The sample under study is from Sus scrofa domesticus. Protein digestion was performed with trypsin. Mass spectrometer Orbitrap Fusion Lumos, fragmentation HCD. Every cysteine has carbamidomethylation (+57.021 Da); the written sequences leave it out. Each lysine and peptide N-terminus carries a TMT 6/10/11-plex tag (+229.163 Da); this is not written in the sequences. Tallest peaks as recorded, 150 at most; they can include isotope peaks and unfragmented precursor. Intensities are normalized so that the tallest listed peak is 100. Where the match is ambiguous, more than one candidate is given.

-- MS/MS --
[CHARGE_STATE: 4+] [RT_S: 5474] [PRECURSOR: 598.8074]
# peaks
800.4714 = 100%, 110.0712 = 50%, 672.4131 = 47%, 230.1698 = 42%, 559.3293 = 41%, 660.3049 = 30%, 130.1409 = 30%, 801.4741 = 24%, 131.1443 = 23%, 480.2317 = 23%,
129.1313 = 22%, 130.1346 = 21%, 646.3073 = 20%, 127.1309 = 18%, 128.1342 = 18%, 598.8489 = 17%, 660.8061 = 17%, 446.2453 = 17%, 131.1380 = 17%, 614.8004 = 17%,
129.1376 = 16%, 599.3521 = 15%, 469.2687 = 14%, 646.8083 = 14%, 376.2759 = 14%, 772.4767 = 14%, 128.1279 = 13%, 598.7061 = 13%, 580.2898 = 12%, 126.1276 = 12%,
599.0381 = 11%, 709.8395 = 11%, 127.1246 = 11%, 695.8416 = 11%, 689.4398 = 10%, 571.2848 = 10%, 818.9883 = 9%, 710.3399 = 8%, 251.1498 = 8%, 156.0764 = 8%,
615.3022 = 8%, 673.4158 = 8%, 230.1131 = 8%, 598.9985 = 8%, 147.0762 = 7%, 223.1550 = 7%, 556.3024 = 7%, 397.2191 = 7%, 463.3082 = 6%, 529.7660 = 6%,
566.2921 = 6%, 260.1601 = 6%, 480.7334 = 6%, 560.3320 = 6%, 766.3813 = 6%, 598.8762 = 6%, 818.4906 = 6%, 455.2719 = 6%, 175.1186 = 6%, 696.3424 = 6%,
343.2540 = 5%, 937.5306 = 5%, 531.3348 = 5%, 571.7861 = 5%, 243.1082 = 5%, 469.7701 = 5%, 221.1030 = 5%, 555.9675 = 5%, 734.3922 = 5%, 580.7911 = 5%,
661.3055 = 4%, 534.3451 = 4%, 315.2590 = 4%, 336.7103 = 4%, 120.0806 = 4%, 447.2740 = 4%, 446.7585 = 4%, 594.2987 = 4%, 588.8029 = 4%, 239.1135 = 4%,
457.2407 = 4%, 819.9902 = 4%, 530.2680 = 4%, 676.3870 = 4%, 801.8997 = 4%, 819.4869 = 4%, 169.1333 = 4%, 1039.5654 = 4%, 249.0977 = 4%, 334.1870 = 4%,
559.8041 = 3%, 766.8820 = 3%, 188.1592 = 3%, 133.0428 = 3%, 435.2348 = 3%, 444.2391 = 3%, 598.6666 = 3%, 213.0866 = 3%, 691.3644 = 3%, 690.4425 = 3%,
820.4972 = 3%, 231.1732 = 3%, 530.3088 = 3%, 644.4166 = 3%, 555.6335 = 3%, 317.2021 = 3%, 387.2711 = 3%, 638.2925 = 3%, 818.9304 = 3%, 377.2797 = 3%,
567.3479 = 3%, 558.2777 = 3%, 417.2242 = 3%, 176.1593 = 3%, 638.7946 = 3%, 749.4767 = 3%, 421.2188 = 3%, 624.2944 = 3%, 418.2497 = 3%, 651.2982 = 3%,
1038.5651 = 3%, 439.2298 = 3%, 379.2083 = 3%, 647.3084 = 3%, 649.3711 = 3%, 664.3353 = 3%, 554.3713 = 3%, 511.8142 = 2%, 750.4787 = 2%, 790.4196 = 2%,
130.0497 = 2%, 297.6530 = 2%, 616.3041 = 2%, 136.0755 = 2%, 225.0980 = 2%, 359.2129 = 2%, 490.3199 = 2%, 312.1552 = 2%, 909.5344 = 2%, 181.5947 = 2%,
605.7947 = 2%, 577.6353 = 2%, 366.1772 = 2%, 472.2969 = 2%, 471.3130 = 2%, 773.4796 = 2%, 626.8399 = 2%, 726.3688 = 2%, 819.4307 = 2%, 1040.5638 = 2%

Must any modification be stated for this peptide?
Modifications to report: none.

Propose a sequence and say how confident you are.
SCRPNDVTCVLAPVHTISH
Posterior probability: 99%
Other candidates: nothing close

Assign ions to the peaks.
110.0712	imm H
126.1276	tag reporter
127.1246	tag reporter
127.1309	tag reporter
128.1279	tag reporter
128.1342	tag reporter
129.1313	tag reporter
129.1376	tag reporter
130.1346	tag reporter
130.1409	tag reporter
131.1380	tag reporter
131.1443	tag reporter
133.0428	imm C(cam)
156.0764	y1
225.0980	y2-H2O
230.1698	tag ion
231.1732	tag ion iso1
243.1082	y2
297.6530	y5++
317.2021	b1
334.1870	int(PVH)
435.2348	int(PVHT)
439.2298	y4-H2O
457.2407	y4
480.2317	b6++
480.7334	b6++ iso1
529.7660	b7++
530.2680	b7++ iso1
571.2848	b8-H2O++
571.7861	b8-H2O++ iso1
580.2898	b8++
580.7911	b8++ iso1
594.2987	y5
651.2982	b9-H2O++
660.3049	b9++
660.8061	b9++ iso1
661.3055	b9++ iso2
709.8395	b10++
710.3399	b10++ iso1
766.3813	b11++
766.8820	b11++ iso1
790.4196	y7
801.8997	b12++

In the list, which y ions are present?
y1, y2, y4, y5 and y7.

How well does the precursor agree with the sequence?
Against the calculated m/z of 598.8070, the error is +0.6 ppm.

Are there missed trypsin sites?
Zero missed sites.

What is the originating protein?
Fibulin-1 (FBLN1, A0A4X1VYX8), residues 696 to 714 (shared; other genes: 7).